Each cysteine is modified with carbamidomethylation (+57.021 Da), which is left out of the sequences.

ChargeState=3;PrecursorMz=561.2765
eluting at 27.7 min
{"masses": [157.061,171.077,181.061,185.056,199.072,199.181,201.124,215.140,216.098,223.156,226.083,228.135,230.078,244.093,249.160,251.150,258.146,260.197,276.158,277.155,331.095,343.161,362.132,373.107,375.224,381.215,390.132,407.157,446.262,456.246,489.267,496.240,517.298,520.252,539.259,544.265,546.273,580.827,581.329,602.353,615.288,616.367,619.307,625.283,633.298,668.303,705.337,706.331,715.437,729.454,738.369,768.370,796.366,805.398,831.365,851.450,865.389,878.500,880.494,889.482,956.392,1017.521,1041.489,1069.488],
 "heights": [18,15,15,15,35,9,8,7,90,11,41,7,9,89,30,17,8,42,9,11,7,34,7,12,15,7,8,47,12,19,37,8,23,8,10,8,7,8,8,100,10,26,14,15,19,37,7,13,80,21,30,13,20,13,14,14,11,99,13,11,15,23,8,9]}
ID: HISSNEYIIEDSFK
Match confidence: very likely
Other candidates: none
Mods: none
Formula: C75H112N18O26
Calculated monoisotopic mass: 1680.7995 Da
Intensity explained: 12%
Bond coverage: 8 of 13
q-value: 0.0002
Measured neutral mass: 1680.808 Da
What each peak is: y_3 = 381.22; y_4 = 496.24; y_5 = 625.28; y_6 = 738.37; y_7 = 851.45; b_2 = 251.15; b_5 = 539.26; b_6 = 668.30; b_7 = 831.37; y_2-NH3 = 277.16; a_2 = 223.16

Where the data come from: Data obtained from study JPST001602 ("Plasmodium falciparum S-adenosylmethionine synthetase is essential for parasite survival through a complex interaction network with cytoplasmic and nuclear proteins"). The sample: organism: Plasmodium falciparum; strain: NF54; extract: streptavidin pull-down of biotinylated proteins; method: nanoLC-MS/MS Orbitrap Exploris 480 DDA positive mode. Peptides were produced with trypsin as the protease. These are HCD spectra.